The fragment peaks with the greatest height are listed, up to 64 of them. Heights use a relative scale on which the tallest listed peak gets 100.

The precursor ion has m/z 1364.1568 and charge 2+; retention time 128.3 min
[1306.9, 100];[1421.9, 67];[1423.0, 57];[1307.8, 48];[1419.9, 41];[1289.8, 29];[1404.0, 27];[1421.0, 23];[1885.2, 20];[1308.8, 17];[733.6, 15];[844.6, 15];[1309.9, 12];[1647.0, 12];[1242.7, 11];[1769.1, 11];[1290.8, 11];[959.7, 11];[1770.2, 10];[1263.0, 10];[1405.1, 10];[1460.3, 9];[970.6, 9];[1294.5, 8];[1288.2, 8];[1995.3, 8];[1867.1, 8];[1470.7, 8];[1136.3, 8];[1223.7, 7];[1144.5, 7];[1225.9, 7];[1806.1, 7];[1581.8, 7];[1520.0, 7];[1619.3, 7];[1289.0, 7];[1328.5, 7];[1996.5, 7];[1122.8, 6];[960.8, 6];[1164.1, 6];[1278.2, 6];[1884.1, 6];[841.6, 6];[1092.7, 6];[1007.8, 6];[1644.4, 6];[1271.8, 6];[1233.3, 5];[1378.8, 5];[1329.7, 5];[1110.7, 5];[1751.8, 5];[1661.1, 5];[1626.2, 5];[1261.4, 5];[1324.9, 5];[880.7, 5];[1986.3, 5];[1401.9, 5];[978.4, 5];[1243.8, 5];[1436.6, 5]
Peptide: ATKDTLTIDYSVLPVDDFGPLADM(ox)N
Confidence: 90%
Also possible: n/a
Modifications: oxidation on M24; Chemical formula: C120H187N27O43S; Theoretical neutral mass: 2726.2997 Da; Error: -0.2 ppm; Matched intensity: 60%; Bonds covered: 8 of 24; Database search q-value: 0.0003; Stretches of unproven order: A1-I8, S11-V12, P14-V15, G19-N25
Matched peaks:
733.6 → y7
880.7 → y8
1110.7 → y10
1306.9 → y12
1419.9 → y13
1769.1 → y16
1884.1 → y17
844.6 → b8
959.7 → b9
1122.8 → b10
1421.9 → b13
1995.3 → b18
1092.7 → y10-H2O
1401.9 → y13-H2O
1867.1 → y17-NH3
1404.0 → b13-H2O
960.8 → b9 M+1
1307.8 → y12 M+1
1405.1 → b13-H2O M+1
1421.0 → y13 M+1
1423.0 → b13 M+1
1770.2 → y16 M+1
1996.5 → b18 M+1

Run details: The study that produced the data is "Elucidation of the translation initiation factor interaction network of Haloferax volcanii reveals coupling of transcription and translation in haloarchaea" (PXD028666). This one is from Haloferax volcanii. Sample conditions: material: cytoplasmic extract, nickel affinity eluate; extract: His6-tag co-affinity isolation, tryptic digest. The digestion used trypsin. Data were collected with CID fragmentation on LTQ Orbitrap Velos. Expect fragment mass errors of up to 0.5 m/z.